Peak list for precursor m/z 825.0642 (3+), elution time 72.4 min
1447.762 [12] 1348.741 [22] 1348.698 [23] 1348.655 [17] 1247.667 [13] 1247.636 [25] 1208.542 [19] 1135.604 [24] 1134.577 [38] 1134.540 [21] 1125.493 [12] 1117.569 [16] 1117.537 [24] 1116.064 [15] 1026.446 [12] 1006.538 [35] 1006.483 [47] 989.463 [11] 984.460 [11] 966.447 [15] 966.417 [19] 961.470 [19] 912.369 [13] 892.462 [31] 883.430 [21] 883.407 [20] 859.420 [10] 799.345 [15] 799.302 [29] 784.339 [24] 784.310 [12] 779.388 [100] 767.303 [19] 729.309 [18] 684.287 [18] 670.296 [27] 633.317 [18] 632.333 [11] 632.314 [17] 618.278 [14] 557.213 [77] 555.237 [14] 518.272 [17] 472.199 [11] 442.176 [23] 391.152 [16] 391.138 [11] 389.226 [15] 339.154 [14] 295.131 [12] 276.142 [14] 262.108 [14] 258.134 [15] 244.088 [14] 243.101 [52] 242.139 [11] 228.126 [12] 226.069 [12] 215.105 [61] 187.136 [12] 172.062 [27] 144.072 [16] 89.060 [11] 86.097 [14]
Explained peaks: 518.272 = y4, 632.333 = y5 +N, 779.388 = y6 +F, 892.462 = y7 +I, 1006.538 = y8 +N, 1134.577 = y9 +Q, 1247.667 = y10 +L, 1348.698 = y11 +T, 1447.762 = y12 +V, 1116.064 = y19++, 684.287 = b6, 1026.446 = b9 +DLN, 1117.537 = y9-NH3, 1208.542 = b11-H2O, 472.199 = int NEDL, 557.213 = int PTNED, 670.296 = int PTNEDL, 86.097 = imm L/I
Leading candidate: (+57.02)-NAPTNEDLNVTLQNIFNEIEK - 0.60 / NAPTNE(+57.02)DLNVTLQNIFNEIEK - 0.05

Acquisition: Sample details: organism: Helicobacter pylori. The protein sample was treated with trypsin for digestion.